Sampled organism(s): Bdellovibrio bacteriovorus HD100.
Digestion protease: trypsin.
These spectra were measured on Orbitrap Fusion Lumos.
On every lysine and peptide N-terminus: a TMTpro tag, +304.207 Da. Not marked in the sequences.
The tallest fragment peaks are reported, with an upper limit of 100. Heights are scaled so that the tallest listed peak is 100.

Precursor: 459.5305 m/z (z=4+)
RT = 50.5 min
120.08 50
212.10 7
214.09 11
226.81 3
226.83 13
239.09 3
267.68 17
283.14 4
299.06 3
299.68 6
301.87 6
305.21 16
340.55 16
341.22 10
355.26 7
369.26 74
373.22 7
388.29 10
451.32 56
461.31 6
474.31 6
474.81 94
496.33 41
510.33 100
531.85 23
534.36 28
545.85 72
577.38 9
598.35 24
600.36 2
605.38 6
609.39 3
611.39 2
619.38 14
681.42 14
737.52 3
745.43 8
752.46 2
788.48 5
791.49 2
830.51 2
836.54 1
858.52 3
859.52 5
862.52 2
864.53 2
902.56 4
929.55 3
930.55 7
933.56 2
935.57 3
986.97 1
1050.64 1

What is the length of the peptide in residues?
Length: 8 residues.

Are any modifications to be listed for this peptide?
Yes, the peptide has oxidation on M7.

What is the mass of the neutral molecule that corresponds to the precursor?
A neutral mass of 1834.093 Da follows from (m/z − 1.00728) × 4.

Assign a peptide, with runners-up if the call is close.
{"KPNAAFM[Oxidation]K": "near certain"}

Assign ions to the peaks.
b(4)^2 = 510.33, b(3)^2 = 474.81, b(1)^2 = 369.26, b(5)^2 = 545.85, y(1) = 451.32, imm(F) = 120.08, y(2)-CH4SO = 534.36, y(2) = 598.35, y(2)-CH4SO^2 = 267.68, tag ion = 305.21, b(6)^2 = 619.38, y(3)-CH4SO = 681.42, y(3)-CH4SO^2 = 341.22, y(3) = 745.43, internal PN = 212.10, y(3)^2 = 373.22, y(2)^2 = 299.68, internal PNA = 283.14, b(1) = 737.52, y(4)-CH4SO = 752.46

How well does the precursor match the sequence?
Error -1.5 ppm vs. calculated m/z 459.5312.

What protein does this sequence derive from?
DM2 domain-containing protein (Bd1337, Q6MNC2), residues 59 to 66.

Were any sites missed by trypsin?
No, none.